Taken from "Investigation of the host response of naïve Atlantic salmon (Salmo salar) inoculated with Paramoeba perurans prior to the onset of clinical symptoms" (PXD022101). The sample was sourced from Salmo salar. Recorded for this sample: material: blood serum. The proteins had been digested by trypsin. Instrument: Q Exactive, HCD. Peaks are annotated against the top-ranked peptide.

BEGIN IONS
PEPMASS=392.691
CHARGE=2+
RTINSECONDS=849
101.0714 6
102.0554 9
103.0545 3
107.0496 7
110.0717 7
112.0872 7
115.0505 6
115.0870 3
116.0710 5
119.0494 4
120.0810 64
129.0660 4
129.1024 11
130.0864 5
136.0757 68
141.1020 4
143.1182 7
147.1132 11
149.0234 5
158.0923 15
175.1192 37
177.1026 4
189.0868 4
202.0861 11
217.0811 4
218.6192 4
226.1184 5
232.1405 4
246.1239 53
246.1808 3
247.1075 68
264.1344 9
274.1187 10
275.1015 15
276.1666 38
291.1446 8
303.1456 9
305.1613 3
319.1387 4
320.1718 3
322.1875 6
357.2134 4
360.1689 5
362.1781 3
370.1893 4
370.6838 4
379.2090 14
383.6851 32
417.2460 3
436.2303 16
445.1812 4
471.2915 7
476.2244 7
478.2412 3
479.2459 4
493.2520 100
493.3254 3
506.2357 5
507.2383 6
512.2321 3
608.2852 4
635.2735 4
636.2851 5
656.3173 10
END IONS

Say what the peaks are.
[(101.0714, "a1"), (112.0872, "R-NH3 immonium"), (115.0505, "int GG"), (120.0810, "F immonium"), (136.0757, "Y immonium"), (158.0923, "y1-NH3"), (175.1192, "y1"), (218.6192, "y4++"), (264.1344, "a2"), (274.1187, "b2-H2O"), (275.1015, "b2-NH3"), (305.1613, "y2-NH3"), (319.1387, "int GGGF"), (322.1875, "y2"), (362.1781, "y3-NH3"), (379.2090, "y3"), (383.6851, "precursor-H2O++"), (436.2303, "y4"), (445.1812, "b5-H2O"), (476.2244, "y5-NH3"), (493.2520, "y5"), (656.3173, "y6")]

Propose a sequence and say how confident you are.
QYGGGFR
Confidence: 99%